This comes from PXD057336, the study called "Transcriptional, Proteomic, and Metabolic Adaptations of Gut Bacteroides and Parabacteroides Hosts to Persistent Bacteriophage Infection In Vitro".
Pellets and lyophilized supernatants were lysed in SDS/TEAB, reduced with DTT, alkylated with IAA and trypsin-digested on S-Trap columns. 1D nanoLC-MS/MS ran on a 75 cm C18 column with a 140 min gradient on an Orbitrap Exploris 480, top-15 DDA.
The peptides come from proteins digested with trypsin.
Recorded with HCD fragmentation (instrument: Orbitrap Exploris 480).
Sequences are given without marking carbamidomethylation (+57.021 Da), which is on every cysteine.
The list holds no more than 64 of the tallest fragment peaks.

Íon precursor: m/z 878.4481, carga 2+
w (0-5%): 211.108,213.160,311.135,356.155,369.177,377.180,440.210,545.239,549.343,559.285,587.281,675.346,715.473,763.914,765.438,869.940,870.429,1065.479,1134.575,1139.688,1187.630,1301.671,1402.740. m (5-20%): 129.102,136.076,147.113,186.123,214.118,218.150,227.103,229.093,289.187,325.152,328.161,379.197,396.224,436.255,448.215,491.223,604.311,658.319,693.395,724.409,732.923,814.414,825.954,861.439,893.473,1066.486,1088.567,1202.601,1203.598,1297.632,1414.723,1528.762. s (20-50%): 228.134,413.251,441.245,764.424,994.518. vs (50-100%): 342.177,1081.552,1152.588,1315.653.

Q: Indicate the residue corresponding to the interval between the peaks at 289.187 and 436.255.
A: The residue mass of phenylalanine (F) is 147.068, which matches the gap of 147.068.

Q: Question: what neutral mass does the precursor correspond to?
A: 1754.882 Da, which is the difference m/z − 1.00728 multiplied by 2.

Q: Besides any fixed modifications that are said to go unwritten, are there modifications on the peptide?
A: Modifications to report: none.

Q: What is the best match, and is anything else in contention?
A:
* INNVYASTEAGSLFAAK [98%]

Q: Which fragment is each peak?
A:
mz,ion
147.11,y1+
218.15,y2+
289.19,y3+
436.26,y4+
549.34,y5+
693.40,y7+
764.42,y8+
893.47,y9+
994.52,y10+
1081.55,y11+
1152.59,y12+
1315.65,y13+
1414.72,y14+
1528.76,y15+
228.13,b2+
342.18,b3+
441.25,b4+
604.31,b5+
675.35,b6+
129.10,y1-H2O+
1134.58,y12-H2O+
1297.63,y13-H2O+
211.11,b2-NH3+
325.15,b3-NH3+
587.28,b5-NH3+
413.25,a4+
869.94,precursor-NH3++
186.12,NV-CO internal
214.12,NV internal
229.09,NN internal
328.16,NNV internal
377.18,NVY internal
491.22,NNVY internal
136.08,Y immonium

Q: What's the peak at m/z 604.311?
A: The m/z 604.311 peak is b5+, meaning the first 5 residues (INNVY), charge 1+.